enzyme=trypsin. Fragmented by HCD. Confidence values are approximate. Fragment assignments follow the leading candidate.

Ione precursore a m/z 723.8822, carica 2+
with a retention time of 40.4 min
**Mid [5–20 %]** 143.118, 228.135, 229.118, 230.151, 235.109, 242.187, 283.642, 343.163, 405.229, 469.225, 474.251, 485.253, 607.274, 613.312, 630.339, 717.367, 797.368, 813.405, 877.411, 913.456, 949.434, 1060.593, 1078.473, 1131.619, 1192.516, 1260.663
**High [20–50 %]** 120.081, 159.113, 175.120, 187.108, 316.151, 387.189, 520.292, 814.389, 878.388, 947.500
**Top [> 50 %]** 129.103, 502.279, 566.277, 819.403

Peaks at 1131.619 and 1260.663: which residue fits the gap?
The observed gap, 129.044, agrees with the residue mass of glutamate (E), 129.043.

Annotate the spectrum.
819.40,y7
502.28,y4-H2O
387.19,b4
159.11,a2
187.11,b2
316.15,b3
947.50,y8
175.12,y1
520.29,y4
120.08,imm(F)
229.12,internal VE
1131.62,y10
474.25,y8++
242.19,internal LK
1260.66,y11

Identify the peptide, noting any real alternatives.
SVEALKPSDTFPR, probability 99%

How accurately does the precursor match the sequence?
m/z (calc) = 723.8830; error = -1.1 ppm.

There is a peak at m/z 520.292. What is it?
The peak at m/z 520.292 is y4: the last 4 residues (TFPR), charge 1+.

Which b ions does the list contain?
b2, b3 and b4.

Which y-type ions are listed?
y1, y4, y7, y8, y10 and y11.